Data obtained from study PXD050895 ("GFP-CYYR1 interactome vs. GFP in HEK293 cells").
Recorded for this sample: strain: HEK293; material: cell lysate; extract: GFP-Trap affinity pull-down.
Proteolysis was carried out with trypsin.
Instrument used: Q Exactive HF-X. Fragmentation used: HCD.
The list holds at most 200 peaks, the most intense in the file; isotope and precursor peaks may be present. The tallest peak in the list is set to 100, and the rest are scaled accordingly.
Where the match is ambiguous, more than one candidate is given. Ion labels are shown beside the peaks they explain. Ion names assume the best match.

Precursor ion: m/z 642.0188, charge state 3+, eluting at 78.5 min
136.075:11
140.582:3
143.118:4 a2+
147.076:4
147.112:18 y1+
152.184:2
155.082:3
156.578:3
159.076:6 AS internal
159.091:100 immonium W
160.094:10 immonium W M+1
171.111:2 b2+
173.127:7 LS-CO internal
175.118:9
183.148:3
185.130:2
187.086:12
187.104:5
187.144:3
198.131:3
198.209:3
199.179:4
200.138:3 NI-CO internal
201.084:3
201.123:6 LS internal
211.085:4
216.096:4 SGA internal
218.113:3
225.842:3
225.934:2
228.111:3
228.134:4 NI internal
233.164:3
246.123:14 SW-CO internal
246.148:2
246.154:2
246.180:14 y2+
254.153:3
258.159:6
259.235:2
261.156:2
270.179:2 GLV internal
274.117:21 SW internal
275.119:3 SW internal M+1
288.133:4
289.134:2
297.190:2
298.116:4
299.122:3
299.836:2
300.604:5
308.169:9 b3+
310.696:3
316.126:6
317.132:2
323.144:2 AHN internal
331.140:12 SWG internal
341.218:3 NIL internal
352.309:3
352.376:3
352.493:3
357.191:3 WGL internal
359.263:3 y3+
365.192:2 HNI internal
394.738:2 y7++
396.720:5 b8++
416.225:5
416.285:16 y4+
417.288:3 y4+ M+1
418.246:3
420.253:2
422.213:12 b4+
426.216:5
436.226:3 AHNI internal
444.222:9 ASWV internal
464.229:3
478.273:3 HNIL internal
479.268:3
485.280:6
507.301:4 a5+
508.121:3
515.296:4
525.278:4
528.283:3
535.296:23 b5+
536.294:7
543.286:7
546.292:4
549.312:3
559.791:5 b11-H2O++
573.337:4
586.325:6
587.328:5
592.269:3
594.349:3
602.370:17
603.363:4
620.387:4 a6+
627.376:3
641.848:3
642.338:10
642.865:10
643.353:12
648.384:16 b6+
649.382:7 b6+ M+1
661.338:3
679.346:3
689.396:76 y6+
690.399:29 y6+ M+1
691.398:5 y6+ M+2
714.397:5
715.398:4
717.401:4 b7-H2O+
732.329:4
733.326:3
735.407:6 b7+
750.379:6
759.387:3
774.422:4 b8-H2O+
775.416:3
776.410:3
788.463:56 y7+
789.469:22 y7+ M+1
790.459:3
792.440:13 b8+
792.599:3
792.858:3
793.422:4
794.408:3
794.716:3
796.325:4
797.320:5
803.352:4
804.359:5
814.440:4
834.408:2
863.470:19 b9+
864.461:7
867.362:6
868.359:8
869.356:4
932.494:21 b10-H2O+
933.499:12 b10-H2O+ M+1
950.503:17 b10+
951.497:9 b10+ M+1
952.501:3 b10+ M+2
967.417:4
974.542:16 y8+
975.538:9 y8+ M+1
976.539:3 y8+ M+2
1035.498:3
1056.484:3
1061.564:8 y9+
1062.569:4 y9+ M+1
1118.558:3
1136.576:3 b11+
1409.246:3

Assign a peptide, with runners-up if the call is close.
VAHNILSGASWVSWGLVK 99%

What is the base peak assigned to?
At m/z 159.091 the ion is immonium W, which denotes the immonium ion of tryptophan.

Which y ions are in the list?
y1, y2, y3, y4, y6, y7, y8 and y9.

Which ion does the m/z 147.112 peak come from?
The peak at m/z 147.112 is y1+: the last residue (K), charge 1+.

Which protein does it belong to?
Spartin (SPART, Q8N0X7), residues 423 to 440.